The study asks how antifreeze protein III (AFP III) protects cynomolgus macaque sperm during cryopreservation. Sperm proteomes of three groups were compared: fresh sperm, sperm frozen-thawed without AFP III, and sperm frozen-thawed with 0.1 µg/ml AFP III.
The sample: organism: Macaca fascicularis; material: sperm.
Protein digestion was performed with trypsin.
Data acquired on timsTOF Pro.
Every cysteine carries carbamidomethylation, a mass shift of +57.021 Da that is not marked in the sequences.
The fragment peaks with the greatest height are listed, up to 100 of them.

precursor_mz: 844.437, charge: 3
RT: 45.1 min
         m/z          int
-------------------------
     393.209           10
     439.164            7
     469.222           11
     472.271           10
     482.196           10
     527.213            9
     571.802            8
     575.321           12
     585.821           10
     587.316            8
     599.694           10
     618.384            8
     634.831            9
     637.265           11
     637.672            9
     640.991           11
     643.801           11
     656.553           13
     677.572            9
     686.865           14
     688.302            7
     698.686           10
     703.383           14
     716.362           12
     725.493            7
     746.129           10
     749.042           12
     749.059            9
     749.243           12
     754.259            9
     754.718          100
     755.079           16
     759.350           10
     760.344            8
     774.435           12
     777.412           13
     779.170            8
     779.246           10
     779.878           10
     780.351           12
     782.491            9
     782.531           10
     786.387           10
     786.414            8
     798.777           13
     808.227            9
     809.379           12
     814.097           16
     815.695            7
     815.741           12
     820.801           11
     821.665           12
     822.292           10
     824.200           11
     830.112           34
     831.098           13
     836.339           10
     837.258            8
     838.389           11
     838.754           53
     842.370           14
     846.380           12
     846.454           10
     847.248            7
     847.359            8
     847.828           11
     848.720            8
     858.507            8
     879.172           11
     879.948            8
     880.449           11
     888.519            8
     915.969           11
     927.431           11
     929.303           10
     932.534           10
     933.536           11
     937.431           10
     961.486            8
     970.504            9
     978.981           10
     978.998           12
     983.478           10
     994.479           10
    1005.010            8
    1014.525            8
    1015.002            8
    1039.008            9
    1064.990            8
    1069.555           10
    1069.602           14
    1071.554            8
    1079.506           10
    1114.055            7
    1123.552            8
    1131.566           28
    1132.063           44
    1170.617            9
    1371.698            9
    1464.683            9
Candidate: (carb)-LIPAHQAADLSSNTHSQVLLTGSK
Posterior probability: 0.40
Neutral mass: 2530.289 Da
Assigned peaks: 754.718: y22+++ | 838.754: precursor-NH3+++ | 1132.063: y22++ 13C | 1131.566: y22++ | 1069.602: y10 | 703.383: b6 | 777.412: y15-H2O++ | 978.998: y19++ | 575.321: b5 | 774.435: b7 | 933.536: y9 13C | 585.821: y11++ | 932.534: y9 | 1039.008: y20-NH3++ | 1170.617: y11 | 1371.698: y13 | 786.414: y15++ | 571.802: b11-H2O++ | 618.384: y6 | 1005.010: b19-H2O++